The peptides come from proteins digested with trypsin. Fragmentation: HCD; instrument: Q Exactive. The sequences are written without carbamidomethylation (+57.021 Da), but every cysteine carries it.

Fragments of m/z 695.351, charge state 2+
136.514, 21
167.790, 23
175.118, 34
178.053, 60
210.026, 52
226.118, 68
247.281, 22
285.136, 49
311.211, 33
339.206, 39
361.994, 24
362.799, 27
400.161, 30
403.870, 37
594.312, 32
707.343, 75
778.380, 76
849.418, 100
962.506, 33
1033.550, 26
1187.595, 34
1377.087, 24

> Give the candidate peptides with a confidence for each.
MAPGALAAGVFNDR
Estimated confidence: secure
Other contenders: none in contention

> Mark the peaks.
y1 at 175.12; y6 at 707.34; y7 at 778.38; y8 at 849.42; y9 at 962.51; y10 at 1033.55; y12 at 1187.60; y12^2 at 594.31; APG internal at 226.12

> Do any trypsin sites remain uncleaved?
Missed sites: 0.

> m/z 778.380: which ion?
The peak at m/z 778.380 is assigned to y7, which represents the last 7 residues (AGVFNDR), charge 1+.

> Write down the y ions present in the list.
y1, y6, y7, y8, y9, y10 and y12.